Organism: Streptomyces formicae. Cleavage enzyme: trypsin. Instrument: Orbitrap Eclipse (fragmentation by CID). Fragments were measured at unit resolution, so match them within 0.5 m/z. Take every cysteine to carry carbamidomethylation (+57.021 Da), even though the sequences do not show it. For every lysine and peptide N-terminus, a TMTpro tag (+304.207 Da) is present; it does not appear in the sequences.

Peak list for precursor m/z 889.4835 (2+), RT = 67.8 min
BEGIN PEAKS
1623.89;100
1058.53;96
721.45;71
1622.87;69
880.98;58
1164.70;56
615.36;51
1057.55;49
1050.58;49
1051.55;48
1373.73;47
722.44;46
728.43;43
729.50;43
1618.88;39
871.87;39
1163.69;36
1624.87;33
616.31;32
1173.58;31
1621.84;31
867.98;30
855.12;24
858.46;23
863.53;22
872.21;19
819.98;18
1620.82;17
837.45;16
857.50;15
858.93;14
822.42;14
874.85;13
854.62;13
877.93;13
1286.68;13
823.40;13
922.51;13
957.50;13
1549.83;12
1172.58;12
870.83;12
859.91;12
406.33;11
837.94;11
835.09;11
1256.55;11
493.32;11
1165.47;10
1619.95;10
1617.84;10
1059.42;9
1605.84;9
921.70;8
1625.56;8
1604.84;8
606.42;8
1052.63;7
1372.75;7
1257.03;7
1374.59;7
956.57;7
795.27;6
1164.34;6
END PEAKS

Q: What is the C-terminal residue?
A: The residue is arginine (R).

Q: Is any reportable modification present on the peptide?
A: Modifications to report: none.

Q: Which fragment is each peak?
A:
615.36: y7
728.43: y8 +L
857.50: y9 +E
956.57: y10 +V
1057.55: y11 +T
1172.58: y12 +D
1372.75: y14 +SL
406.33: b1 +T
493.32: b2 +S
606.42: b3 +L
721.45: b4 +D
822.42: b5 +T
921.70: b6 +V
1050.58: b7 +E
1163.69: b8 +L

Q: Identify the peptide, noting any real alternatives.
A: TSLDTVELPGASGAR
Certainty: 0.99